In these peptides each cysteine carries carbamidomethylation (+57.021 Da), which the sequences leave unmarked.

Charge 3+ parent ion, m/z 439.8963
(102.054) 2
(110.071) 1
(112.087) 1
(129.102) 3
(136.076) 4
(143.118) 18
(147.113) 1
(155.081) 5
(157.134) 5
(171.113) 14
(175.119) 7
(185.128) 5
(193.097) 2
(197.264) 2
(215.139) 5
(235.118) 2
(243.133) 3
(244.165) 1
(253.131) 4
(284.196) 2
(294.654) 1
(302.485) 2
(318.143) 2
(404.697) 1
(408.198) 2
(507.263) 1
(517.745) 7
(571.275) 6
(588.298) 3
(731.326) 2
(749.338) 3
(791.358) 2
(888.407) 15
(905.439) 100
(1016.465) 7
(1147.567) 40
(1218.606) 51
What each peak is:
  175.119 y1
  588.298 y4
  294.654 y4++
  404.697 y6++
  905.439 y7
  517.745 y8++
  1147.567 y9
  1218.606 y10
  171.113 b2
  284.196 b3
  571.275 y4-NH3
  791.358 y6-NH3
  888.407 y7-NH3
  1016.465 y8-H2O
  143.118 a2
  155.081 int. PG
  157.134 int. AL-CO
  185.128 int. AL
  215.139 int. LE-CO
  243.133 int. LE
  318.143 int. PGY
  731.326 int. PGYPCR
  102.054 immonium E
  112.087 immonium R-NH3
  136.076 immonium Y
Best candidate: VALEPGYPCRR
How sure: 99%
Molecular formula: C57H92N18O16S
Calculated mass: 1316.6659 Da
Mass error: +0.9 ppm
Share of listed intensity explained: 93%
Bond coverage: 7 of 10
Protein: L-arabinitol 4-dehydrogenase (SMACR_01577, A0A8S9A1I1)
Taxon: Sordaria macrospora

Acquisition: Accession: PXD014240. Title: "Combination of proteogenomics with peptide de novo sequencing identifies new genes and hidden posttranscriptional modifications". Taxonomy: Sordaria macrospora. Digest: trypsin.